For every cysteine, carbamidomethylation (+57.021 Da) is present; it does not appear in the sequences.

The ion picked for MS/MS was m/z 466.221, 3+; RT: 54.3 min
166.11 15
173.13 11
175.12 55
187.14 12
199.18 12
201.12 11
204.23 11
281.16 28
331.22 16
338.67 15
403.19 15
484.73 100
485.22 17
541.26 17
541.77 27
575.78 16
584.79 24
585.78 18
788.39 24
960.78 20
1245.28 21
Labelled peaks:
m/z 166.11: y2^2
m/z 173.13: internal SL-28
m/z 175.12: y1
m/z 201.12: internal SL
m/z 281.16: y4^2
m/z 331.22: y2
m/z 338.67: y5^2
m/z 403.19: y6^2
m/z 484.73: y7^2
m/z 541.26: y8^2
m/z 575.78: y9-18^2
m/z 584.79: y9^2
Suggested sequence: GGNSLYEDTERR (0.99)
Explained intensity: 67%; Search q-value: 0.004; Observed mass: 1395.641 Da

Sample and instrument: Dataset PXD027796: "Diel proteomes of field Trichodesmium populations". Experimental condition: organism: Trichodesmium; material: colonies of mixed morphology; setting: open ocean surface, subtropical Atlantic; extract: SDS protein extract, tryptic digest. The digest was prepared with trypsin. What were the spectra measured on? Q Exactive HF.